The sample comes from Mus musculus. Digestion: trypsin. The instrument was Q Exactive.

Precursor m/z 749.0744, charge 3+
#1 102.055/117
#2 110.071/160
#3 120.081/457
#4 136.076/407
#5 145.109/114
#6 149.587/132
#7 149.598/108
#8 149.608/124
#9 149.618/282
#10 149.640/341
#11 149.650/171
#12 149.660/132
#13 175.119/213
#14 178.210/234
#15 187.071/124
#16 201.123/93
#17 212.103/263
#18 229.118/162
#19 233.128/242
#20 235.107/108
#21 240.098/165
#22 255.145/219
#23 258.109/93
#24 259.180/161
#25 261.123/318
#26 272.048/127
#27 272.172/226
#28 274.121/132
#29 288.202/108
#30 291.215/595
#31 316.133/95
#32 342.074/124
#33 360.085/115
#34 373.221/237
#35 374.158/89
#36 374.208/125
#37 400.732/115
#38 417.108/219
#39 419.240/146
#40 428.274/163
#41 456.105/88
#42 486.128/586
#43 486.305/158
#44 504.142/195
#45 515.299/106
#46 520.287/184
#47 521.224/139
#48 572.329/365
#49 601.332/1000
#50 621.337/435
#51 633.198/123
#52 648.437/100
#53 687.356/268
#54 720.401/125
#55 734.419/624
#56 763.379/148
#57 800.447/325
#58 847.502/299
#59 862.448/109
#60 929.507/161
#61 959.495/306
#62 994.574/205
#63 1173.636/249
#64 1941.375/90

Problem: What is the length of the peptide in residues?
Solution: Peptide length = 17 residues.

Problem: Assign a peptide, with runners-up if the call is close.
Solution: (+144.10)-LDLDFPNLPYLIDGSHK(+144.10) (0.99)

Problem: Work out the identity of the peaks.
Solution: immonium H (110.071) | immonium F (120.081) | immonium Y (136.076) | whole tag (145.109) | y1 (291.215) | b2 (373.221) | int. LPY (374.208) | y2 (428.274) | b3 (486.305) | y4 (572.329) | b4 (601.332) | y5 (687.356) | y6 (800.447) | b7 (959.495) | y9 (1173.636)

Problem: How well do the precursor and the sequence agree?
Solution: The computed m/z is 749.0751; the error is therefore -0.9 ppm.

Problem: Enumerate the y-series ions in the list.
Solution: y1, y2, y4, y5, y6 and y9.

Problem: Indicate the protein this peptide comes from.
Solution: Glutathione S-transferase Mu 6 (Gstm6, O35660), residues 53 to 69.